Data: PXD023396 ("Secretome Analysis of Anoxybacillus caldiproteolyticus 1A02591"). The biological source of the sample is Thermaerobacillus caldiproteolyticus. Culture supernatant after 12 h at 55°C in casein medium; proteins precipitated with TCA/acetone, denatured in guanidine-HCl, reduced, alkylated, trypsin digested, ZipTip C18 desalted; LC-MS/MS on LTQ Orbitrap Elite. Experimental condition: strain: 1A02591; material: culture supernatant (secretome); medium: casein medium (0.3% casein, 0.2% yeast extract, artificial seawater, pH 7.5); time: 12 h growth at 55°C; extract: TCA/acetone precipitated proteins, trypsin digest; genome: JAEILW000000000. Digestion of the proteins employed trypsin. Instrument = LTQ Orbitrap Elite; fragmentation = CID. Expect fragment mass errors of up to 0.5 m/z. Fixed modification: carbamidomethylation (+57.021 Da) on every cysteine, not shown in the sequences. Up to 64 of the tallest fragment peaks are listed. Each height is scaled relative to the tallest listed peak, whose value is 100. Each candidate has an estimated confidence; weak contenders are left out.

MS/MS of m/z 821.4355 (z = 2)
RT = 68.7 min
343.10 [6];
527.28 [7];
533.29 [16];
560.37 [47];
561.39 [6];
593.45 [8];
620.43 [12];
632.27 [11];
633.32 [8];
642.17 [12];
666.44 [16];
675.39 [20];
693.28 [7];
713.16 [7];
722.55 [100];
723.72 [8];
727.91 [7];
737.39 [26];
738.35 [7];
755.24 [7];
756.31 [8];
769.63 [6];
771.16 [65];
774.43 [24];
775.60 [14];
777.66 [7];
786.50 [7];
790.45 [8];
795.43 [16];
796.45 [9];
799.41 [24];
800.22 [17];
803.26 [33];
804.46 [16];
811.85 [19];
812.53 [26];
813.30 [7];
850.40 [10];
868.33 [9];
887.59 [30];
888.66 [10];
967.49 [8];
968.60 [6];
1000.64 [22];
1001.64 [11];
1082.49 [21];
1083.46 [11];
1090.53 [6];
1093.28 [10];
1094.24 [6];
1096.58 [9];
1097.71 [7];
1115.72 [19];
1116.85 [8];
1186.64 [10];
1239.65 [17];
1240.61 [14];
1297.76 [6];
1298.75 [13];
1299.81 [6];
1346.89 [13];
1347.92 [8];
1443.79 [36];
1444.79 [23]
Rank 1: TPPCADLLVDTGVKR
Probability correct: 0.99
Formula: C70H120N20O23S | Calculated mass: 1640.8556 Da | Matched intensity: 61% | Backbone bonds with an ion: 10 of 14 | Taxon: Thermaerobacillus caldiproteolyticus | Measured neutral mass: 1640.856 Da
Fragment assignments:
| m/z | ion |
|---|---|
| 527.28 | b5 |
| 560.37 | y5 |
| 561.39 | y5 isotope |
| 642.17 | b6 |
| 675.39 | y6 |
| 722.55 | y13++ |
| 737.39 | b7-H2O |
| 755.24 | b7 |
| 771.16 | y14++ |
| 774.43 | y7 |
| 775.60 | y7 isotope |
| 812.53 | parent-H2O++ |
| 850.40 | b8-H2O |
| 868.33 | b8 |
| 887.59 | y8 |
| 888.66 | y8 isotope |
| 967.49 | b9 |
| 968.60 | b9 isotope |
| 1000.64 | y9 |
| 1001.64 | y9 isotope |
| 1082.49 | b10 |
| 1083.46 | b10 isotope |
| 1115.72 | y10 |
| 1116.85 | y10 isotope |
| 1186.64 | y11 |
| 1240.61 | b12 |
| 1443.79 | y13 |
| 1444.79 | y13 isotope |